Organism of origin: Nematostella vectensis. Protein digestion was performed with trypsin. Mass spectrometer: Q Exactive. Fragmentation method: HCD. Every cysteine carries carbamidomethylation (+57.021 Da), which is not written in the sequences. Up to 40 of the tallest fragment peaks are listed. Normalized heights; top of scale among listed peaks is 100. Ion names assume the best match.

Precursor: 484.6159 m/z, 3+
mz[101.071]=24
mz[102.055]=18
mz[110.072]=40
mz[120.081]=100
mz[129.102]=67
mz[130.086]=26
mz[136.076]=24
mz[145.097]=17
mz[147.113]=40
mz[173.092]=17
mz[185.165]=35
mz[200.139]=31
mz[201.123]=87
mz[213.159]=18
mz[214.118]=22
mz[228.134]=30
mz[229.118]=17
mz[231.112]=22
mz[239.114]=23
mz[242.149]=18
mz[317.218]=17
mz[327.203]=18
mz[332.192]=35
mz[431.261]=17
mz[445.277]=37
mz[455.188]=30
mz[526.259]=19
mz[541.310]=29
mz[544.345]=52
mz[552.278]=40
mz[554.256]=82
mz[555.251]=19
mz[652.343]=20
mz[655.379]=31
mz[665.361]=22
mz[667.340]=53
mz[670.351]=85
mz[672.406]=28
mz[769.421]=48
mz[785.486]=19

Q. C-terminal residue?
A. Lysine (K).

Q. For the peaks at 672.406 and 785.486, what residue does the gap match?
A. Difference 113.080, in line with leucine or isoleucine (L/I) (residue mass 113.084).

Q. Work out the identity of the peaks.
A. 147.113 (y1 +K), 332.192 (y3 +NA), 445.277 (y4 +I), 544.345 (y5 +V), 672.406 (y6 +Q), 785.486 (y7 +L), 239.114 (b2 +HT), 455.188 (b4 +TD), 554.256 (b5 +V), 667.340 (b6 +I), 129.102 (y1-18), 130.086 (y1-17), 200.139 (y2-18), 201.123 (y2-17), 655.379 (y6-17), 526.259 (a5), 185.165 (internal-VI-28), 213.159 (internal-VI), 228.134 (internal-QV), 242.149 (internal-LQ), 327.203 (internal-VIN), 101.071 (Imm-Q), 110.072 (Imm-H)

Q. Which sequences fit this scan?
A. HTTDVILQVINAK - 90%

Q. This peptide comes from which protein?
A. PH domain-containing protein (NEMVEDRAFT_v1g239456, A7RMV2), residues 375 to 387.

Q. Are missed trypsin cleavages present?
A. None present.